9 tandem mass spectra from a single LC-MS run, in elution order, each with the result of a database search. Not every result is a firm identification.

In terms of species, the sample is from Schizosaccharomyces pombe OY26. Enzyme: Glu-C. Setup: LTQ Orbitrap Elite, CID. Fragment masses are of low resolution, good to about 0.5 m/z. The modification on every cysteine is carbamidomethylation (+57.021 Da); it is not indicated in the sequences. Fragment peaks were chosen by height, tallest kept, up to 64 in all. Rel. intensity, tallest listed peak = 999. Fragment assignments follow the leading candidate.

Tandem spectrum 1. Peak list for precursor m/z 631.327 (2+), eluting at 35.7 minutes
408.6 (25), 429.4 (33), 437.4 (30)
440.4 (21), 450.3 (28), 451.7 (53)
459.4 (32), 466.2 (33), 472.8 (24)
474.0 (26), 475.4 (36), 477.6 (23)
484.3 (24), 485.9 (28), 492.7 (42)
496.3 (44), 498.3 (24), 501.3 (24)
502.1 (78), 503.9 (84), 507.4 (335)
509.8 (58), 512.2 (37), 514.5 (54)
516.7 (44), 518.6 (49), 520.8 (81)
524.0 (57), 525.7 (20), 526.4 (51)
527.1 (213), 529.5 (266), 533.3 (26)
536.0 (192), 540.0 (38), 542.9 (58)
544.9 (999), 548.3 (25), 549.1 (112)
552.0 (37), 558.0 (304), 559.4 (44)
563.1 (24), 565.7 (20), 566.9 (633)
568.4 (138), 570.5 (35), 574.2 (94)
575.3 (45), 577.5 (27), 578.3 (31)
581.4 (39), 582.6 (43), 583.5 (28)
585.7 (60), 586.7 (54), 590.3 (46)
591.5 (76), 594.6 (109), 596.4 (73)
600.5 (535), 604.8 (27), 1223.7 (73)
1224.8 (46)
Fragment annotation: none made
Shortlist: no confident match

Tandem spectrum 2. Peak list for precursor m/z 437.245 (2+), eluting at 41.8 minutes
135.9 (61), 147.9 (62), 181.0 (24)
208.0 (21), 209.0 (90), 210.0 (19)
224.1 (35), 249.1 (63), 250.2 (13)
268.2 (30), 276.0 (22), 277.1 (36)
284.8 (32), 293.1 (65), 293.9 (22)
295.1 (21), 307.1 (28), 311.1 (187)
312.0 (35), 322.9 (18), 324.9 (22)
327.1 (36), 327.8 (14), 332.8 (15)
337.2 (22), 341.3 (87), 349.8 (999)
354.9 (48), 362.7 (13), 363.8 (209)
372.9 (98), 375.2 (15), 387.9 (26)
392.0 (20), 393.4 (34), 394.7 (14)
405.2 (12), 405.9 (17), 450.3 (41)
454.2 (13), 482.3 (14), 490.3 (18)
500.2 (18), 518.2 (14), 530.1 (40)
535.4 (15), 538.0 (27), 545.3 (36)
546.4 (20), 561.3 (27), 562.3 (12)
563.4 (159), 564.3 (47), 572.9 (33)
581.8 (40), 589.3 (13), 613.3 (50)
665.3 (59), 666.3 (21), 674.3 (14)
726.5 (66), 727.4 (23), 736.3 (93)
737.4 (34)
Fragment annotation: 147.9 -> y1 +E, 311.1 -> y2 +Y, 665.3 -> y5 +KIL, 736.3 -> y6 +A, 209.0 -> b2 +HA, 337.2 -> b3 +K, 450.3 -> b4 +I, 563.4 -> b5 +L, 726.5 -> b6 +Y, 363.8 -> b6^2, 293.1 -> y2-18, 545.3 -> b5-18, 181.0 -> a2, 135.9 -> immonium Y, 564.3 -> b5 M+1, 666.3 -> y5 M+1, 727.4 -> b6 M+1, 737.4 -> y6 M+1
Shortlist:
  HAKILYE: 0.90
Modifications: none
Calculated monoisotopic mass: 872.4756 Da
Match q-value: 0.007
Protein match: Meiotically up-regulated gene 64 protein (mug64, Q10253)
Protein's organism: Schizosaccharomyces pombe

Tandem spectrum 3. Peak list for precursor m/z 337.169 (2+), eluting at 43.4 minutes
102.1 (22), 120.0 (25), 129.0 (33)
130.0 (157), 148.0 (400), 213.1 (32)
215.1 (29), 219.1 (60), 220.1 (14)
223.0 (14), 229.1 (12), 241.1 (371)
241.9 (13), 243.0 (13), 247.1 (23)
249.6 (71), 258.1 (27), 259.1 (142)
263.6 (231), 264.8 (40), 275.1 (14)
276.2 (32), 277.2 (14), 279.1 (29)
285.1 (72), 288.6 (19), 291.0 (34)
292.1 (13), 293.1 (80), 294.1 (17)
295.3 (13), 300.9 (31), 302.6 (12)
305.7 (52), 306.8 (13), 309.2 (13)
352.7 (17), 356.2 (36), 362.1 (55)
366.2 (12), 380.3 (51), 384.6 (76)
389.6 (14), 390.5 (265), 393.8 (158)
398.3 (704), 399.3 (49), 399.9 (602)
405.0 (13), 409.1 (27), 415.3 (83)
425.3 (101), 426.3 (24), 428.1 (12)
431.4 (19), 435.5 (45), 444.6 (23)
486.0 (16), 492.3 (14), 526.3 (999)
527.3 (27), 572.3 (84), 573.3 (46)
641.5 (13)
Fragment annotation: none made
Shortlist: unknown

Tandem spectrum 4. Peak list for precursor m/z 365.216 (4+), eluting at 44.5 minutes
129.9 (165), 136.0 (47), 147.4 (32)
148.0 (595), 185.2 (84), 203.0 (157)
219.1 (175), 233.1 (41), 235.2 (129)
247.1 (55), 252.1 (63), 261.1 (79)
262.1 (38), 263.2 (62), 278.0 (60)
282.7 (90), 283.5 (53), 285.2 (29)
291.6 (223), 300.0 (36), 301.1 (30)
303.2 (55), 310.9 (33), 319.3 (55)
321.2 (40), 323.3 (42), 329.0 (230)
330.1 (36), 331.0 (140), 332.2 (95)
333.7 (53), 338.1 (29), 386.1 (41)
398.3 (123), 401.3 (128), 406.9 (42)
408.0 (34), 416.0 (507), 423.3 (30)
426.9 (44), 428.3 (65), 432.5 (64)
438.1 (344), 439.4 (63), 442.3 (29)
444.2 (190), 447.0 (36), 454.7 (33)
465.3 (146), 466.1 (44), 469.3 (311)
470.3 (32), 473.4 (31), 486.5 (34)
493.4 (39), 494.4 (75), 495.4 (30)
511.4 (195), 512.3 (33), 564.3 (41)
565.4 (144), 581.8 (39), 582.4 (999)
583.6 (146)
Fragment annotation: none made
Shortlist: not identified

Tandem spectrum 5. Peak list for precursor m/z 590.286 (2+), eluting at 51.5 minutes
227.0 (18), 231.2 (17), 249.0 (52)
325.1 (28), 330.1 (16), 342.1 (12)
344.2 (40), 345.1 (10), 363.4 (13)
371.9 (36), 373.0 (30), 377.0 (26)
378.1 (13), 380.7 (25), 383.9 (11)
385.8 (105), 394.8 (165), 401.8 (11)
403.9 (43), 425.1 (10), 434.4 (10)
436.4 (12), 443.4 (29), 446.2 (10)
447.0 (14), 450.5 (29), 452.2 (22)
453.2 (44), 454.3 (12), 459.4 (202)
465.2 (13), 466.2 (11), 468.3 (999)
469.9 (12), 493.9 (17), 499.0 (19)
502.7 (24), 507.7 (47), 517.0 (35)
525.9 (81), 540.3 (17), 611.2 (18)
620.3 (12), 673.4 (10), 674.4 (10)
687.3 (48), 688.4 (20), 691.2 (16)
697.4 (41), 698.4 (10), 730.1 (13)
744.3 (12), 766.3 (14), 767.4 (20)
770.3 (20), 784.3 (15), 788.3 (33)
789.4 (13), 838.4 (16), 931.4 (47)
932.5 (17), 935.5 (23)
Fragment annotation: 249.0 -> y2 +TE, 935.5 -> y8, 468.3 -> y8^2, 525.9 -> y9^2 +D, 697.4 -> b6, 931.4 -> b8 +SF, 459.4 -> y8-18^2, 394.8 -> b4-18, 698.4 -> b6 M+1, 932.5 -> b8 M+1
Shortlist:
  [Acetyl]-SDPARKSFTE: 0.99
Modifications: acetylation on the N-terminus
Calculated monoisotopic mass: 1178.5568 Da
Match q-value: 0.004
Protein match: Heat shock protein hsp9 (hsp9, P50519)
Protein's organism: Schizosaccharomyces pombe

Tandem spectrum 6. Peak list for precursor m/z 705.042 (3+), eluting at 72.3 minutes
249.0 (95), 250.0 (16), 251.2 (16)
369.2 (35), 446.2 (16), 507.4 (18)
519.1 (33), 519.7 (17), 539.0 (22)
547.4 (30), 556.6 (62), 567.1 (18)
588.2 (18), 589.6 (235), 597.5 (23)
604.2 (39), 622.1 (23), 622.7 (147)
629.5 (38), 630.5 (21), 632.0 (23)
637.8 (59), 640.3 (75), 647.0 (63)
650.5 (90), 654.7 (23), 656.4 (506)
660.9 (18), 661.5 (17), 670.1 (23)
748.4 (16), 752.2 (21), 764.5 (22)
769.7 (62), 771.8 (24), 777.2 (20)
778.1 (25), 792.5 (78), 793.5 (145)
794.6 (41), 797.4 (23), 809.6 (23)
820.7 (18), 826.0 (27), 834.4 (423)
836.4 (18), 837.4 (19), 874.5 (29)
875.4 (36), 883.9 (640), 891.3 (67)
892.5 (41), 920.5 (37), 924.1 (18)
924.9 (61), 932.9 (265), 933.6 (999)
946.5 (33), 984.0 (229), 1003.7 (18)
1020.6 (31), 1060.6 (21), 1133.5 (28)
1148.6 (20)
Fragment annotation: 249.0 -> y2 +TE, 1020.6 -> y9, 1133.5 -> y10 +I, 547.4 -> b9^2, 834.4 -> b14^2, 883.9 -> b15^2 +V, 589.6 -> b15^3, 932.9 -> b16^2 +V, 622.7 -> b16^3, 984.0 -> b17^2 +T, 656.4 -> b17^3
Shortlist:
  RLQKENPNILTTEEVVTE: 0.98
Modifications: none
Calculated monoisotopic mass: 2112.1063 Da
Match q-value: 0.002
Protein match: Acetyl-CoA carboxylase (cut6, P78820)
Protein's organism: Schizosaccharomyces pombe

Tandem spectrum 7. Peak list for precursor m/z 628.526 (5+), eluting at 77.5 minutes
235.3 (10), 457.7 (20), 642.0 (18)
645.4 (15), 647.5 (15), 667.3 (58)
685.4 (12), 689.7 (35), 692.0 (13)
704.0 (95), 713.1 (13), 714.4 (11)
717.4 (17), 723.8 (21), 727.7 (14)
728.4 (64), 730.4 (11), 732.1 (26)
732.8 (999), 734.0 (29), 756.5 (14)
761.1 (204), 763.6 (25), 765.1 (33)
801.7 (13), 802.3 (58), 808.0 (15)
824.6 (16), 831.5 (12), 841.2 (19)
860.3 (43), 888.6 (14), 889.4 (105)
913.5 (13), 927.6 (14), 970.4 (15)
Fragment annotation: none made
Shortlist: none found

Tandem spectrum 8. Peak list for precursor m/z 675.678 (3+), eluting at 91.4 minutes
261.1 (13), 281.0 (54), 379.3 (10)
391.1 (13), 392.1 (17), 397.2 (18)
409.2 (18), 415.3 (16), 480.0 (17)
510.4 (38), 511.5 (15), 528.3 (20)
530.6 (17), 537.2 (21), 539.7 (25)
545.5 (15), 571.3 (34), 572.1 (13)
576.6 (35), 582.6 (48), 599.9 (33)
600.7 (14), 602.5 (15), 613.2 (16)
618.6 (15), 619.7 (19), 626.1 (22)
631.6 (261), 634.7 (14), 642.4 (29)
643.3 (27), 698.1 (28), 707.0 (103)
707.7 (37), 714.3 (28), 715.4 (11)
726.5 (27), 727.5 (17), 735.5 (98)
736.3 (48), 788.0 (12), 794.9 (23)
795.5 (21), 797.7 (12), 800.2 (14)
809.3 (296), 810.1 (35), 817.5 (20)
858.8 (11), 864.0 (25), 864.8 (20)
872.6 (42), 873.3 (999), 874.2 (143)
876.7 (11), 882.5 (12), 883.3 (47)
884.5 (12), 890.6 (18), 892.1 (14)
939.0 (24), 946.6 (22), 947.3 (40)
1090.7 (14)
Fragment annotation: none made
Shortlist: no reliable match

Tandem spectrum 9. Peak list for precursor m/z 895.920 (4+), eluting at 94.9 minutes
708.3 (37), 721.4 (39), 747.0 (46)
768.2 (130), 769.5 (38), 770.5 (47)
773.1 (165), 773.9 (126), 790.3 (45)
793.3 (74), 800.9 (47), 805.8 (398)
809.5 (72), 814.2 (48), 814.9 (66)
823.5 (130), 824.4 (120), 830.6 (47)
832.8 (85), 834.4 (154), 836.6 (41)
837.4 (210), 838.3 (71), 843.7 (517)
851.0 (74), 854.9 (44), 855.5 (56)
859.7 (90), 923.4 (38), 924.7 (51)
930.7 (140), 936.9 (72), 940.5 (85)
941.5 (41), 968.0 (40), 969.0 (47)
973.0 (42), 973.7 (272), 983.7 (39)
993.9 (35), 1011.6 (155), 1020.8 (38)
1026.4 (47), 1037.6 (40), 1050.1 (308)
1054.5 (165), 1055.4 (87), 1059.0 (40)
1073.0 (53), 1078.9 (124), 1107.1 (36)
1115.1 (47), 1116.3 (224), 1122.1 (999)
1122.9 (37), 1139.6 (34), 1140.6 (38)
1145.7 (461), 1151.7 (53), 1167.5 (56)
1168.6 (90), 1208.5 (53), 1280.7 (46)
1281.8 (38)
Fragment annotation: none made
Shortlist: no peptide assigned